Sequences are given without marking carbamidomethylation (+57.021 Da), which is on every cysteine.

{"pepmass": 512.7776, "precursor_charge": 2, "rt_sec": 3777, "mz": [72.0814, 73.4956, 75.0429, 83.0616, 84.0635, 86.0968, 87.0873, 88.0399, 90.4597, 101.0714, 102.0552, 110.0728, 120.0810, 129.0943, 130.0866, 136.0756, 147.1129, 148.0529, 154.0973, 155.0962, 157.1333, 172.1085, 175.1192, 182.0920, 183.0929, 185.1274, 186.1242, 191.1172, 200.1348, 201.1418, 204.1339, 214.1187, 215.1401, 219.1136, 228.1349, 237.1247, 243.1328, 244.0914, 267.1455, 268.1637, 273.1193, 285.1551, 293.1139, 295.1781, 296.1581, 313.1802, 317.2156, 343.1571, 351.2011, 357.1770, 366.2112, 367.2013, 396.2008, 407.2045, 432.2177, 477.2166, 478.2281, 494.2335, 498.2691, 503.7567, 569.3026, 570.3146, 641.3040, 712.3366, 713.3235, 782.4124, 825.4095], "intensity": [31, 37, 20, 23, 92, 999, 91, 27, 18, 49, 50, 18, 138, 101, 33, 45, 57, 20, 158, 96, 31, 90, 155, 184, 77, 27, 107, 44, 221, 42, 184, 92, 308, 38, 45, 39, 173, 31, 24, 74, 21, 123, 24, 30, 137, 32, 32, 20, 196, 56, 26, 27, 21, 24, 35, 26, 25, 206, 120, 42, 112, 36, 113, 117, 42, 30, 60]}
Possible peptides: {"IENVAFFGK": "confident"}
Modifications: none | Precursor error: +1.7 ppm | Share of listed intensity explained: 51% | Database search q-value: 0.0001 | From protein: Zinc metalloprotease ZmpB (zmpB, Q9L7Q2) | Position in protein: 885-893 | Organism: Streptococcus pneumoniae | Measured neutral mass: 1023.541 Da
Peak identities: 86.10 [imm. L/I], 215.14 [a(2)], 351.20 [y(3)], 204.13 [y(2)], 243.13 [b(2)], 120.08 [imm. F], 285.16 [y(5)++], 498.27 [y(4)], 569.30 [y(5)], 186.12 [y(2)-H2O], 214.12 [internal-NV], 147.11 [y(1)], 357.18 [b(3)], 102.06 [imm. E], 191.12 [internal-AF-CO], 219.11 [internal-AF], 130.09 [y(1)-NH3], 244.09 [internal-EN], 72.08 [imm. V], 782.41 [y(7)], 343.16 [internal-ENV]

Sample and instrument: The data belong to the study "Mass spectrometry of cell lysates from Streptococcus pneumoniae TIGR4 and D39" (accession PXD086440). Species in the dataset: Streptococcus pneumoniae TIGR4 and Streptococcus pneumoniae D39. Cell lysates of Streptococcus pneumoniae strains TIGR4, a TIGR4 prp deletion mutant and D39 were fractionated by size-exclusion chromatography to identify an unknown protease. Protein bands from SDS-PAGE of the collected fractions were excised and identified by LC-MS/MS. Sample conditions: strain: TIGR4; genotype: wild type; material: cell lysate; extract: size-exclusion fractions 4-5, >10 kDa, SDS-PAGE band. Cleavage enzyme: trypsin. Instrument of acquisition: Q Exactive HF.